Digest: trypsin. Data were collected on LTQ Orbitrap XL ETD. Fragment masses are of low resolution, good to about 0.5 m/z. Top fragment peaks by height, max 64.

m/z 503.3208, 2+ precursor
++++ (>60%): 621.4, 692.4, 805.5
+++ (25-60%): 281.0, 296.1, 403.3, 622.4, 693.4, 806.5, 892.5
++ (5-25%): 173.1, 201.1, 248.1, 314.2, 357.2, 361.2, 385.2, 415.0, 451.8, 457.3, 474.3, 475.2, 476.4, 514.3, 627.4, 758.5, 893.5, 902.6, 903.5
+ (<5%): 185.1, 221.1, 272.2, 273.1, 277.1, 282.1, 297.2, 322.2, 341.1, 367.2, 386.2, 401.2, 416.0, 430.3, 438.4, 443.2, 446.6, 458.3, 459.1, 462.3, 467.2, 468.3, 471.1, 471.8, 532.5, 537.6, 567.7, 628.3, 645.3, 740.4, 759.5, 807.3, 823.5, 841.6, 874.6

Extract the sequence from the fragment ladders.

Given a precursor m/z of 503.3208 and a charge of 2+, the neutral mass equals 1004.627 Da.

With water plus a proton (19.018) as the starting point, the y ladder from the C-terminus reads:
y2 248.1: +229.1 = maybe D + N, or K/Q + T; order not shown
y3 361.2: +113.1 = L/I
y4 474.3: +113.1 = L/I
y5 621.4: +147.1 = F
y6 692.4: +71.0 = A
y7 805.5: +113.1 = L/I
y8 892.5: +87.0 = S
Whole peptide (MH+) minus the last y ion: 113.1 = L/I

b ladder (N-terminus first), start = proton (1.007):
b2 201.1: +200.1 = maybe A + E, or L/I + S, or T + V; order not shown
b3 314.2: +113.1 = L/I
b4 385.2: +71.0 = A
b6 645.3: +260.1 = maybe E + M, or F + L/I, or L/I + M(+15.99), or P + Y; order not shown
b7 758.5: +113.2 = L/I
The last b ion falls 229.1 short of MH+ minus water, which corresponds to maybe D + N, or K/Q + T; order not shown

From these steps alone: LSLAFLL[229.1]. Mass does not tell L from I, so L stands for either.

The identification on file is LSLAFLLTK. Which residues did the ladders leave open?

- TK: calculated 229.143, observed 229.1
Peptide mass: 1004.627 Da (calculated).

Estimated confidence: 99%
Assignments:
y2	248.1
y3	361.2
y4	474.3
y5	621.4
y6	692.4
y7	805.5
y7^2	403.3
y8	892.5
b2	201.1
b3	314.2
b4	385.2
b6	645.3
b7	758.5
y4-17	457.3
y8-18	874.6
b3-18	296.1
b4-18	367.2
b5-18	514.3
b6-18	627.4
b7-18	740.4
a2	173.1
a4	357.2
b4+i	386.2
y4+i	475.2
y5+i	622.4
b6-18+i	628.3
y6+i	693.4
b7+i	759.5
y7+i	806.5
y8+i	893.5